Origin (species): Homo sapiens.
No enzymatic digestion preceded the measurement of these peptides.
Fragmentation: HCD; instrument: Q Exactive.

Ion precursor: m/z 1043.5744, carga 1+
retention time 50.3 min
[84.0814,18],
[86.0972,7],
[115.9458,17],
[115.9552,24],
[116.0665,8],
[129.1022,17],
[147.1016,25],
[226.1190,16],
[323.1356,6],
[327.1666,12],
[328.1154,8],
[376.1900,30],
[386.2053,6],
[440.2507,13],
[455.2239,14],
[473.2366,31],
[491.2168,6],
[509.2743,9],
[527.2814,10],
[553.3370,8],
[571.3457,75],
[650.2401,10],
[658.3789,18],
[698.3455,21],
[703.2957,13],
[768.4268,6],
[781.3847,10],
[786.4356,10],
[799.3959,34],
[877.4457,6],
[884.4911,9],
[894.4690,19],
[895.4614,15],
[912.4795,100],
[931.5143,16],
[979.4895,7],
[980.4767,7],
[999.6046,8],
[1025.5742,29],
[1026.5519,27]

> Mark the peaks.
m/z 571.3457: y5
m/z 658.3789: y6
m/z 786.4356: y7
m/z 386.2053: b3
m/z 473.2366: b4
m/z 698.3455: b6
m/z 799.3959: b7
m/z 912.4795: b8
m/z 553.3370: y5-H2O
m/z 768.4268: y7-H2O
m/z 455.2239: b4-H2O
m/z 781.3847: b7-H2O
m/z 894.4690: b8-H2O
m/z 895.4614: b8-NH3
m/z 884.4911: a8
m/z 1026.5519: parent-NH3
m/z 226.1190: internal-PQ
m/z 327.1666: internal-PQT
m/z 440.2507: internal-PQTL
m/z 84.0814: immonium K-NH3
m/z 86.0972: immonium L/I

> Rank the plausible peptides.
  KEQSPQTLL (99%)

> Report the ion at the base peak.
It is b8 at m/z 912.4795: the first 8 residues (KEQSPQTL), charge 1+.

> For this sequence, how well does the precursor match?
The m/z calculates to 1043.5732, so the error is +1.2 ppm.

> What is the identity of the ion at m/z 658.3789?
Ion y6 is the peak at m/z 658.3789: the last 6 residues (SPQTLL), charge 1+.

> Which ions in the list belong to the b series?
b3, b4, b6, b7 and b8.